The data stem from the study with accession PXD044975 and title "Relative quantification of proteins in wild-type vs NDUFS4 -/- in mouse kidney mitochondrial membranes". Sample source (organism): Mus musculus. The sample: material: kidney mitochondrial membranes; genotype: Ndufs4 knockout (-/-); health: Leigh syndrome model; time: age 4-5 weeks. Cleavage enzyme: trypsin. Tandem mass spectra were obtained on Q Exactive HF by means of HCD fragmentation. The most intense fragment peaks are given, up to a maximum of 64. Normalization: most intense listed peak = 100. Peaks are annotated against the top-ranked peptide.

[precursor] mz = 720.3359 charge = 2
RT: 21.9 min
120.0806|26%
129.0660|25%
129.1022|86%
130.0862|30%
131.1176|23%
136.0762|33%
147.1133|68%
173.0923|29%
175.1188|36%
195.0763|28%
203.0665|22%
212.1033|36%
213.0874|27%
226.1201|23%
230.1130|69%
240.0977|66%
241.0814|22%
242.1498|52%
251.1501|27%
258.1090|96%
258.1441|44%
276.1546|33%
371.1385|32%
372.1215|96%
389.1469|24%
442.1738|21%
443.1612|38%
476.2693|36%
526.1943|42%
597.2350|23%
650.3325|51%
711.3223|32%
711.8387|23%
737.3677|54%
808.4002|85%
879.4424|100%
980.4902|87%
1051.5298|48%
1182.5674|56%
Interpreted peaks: 879.4424 = y9; 258.1090 = b2; 372.1215 = b3-NH3; 980.4902 = y10; 129.1022 = y1-H2O; 808.4002 = y8; 230.1130 = a2; 147.1133 = y1; 240.0977 = b2-H2O; 1182.5674 = y12; 737.3677 = y7; 650.3325 = y6; 1051.5298 = y11; 258.1441 = y2-H2O; 443.1612 = b4-NH3; 476.2693 = y4; 276.1546 = y2; 371.1385 = b3-H2O; 711.3223 = prec-H2O++; 130.0862 = y1-NH3; 173.0923 = int. AT; 389.1469 = b3; 241.0814 = b2-NH3; 442.1738 = b4-H2O
Suggested sequence: QEMATAASSSSLEK (99%)
Mods: none; Molecular formula: C57H98N16O25S; Backbone bonds with an ion: 10 of 13; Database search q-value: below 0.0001; Precursor neutral mass: 1438.657 Da; Stretches of unproven order: Q1-E2, S11-L12